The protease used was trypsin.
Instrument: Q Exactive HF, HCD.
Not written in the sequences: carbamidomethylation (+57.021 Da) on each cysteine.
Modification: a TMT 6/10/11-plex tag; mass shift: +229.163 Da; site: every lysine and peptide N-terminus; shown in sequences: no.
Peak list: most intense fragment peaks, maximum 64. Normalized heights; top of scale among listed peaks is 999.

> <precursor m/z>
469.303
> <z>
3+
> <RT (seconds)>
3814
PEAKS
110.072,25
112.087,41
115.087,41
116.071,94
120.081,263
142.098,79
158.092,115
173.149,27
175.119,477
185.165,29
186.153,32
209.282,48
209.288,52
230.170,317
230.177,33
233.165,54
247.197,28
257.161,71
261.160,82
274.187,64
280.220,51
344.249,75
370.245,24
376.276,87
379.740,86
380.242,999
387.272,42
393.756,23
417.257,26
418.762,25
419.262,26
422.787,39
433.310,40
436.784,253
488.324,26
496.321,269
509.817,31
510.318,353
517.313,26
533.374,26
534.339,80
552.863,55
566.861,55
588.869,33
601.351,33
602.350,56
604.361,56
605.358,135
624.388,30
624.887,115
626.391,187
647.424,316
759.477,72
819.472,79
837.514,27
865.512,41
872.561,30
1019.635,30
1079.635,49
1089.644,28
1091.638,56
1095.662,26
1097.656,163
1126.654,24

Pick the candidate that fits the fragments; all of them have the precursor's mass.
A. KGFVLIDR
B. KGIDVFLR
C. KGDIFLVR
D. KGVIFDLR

C.

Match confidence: 0.99
Assignments: 112.087 is Imm-R-17, 120.081 is Imm-F, 158.092 is y1-17, 175.119 is y1, 230.170 is intact tag, 233.165 is int(IF-28), 257.161 is y2-17, 261.160 is int(IF), 274.187 is y2, 370.245 is y3-17, 380.242 is b3^2+, 387.272 is y3, 436.784 is b4^2+, 510.318 is b5^2+, 517.313 is y4-17, 534.339 is y4, 566.861 is b6^2+, 647.424 is y5, 759.477 is b3, 819.472 is y7, 872.561 is b4, 1019.635 is b5